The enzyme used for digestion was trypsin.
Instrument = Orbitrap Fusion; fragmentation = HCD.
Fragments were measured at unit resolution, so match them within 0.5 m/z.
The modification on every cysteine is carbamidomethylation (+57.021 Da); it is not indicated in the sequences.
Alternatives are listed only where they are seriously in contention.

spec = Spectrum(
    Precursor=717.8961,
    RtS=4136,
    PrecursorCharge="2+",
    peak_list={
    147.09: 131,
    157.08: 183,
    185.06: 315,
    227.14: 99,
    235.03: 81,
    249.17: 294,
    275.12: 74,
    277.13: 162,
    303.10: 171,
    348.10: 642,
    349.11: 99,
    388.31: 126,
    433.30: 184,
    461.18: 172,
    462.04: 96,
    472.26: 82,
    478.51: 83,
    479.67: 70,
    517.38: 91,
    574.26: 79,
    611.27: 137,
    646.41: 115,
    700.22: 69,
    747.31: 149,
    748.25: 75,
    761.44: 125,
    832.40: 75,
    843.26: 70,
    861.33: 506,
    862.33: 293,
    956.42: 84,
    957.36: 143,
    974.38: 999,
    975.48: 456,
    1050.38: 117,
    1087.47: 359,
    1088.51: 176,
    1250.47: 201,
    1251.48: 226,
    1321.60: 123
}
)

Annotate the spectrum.
147.09 (y1 +K), 275.12 (y2 +Q), 388.31 (y3 +L), 517.38 (y4 +E), 646.41 (y5 +E), 747.31 (y6 +T), 861.33 (y7 +N), 974.38 (y8 +L), 1087.47 (y9 +I), 1250.47 (y10 +Y), 1321.60 (y11 +A), 185.06 (b2 +IA), 348.10 (b3 +Y), 461.18 (b4 +I), 574.26 (b5 +L), 843.26 (y7-H2O), 956.42 (y8-H2O), 957.36 (y8-NH3), 157.08 (a2), 433.30 (a4), 748.25 (y6 isotope), 862.33 (y7 isotope), 975.48 (y8 isotope), 1088.51 (y9 isotope)

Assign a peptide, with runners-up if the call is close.
IAYILNTEELQK [0.99]

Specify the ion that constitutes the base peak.
mz=974.38; ion=y8; description=the last 8 residues (LNTEELQK), charge 1+

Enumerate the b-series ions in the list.
b2, b3, b4 and b5.

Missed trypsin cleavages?
It has none.

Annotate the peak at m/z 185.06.
That peak, m/z 185.06, is b2: the first 2 residues (IA), charge 1+.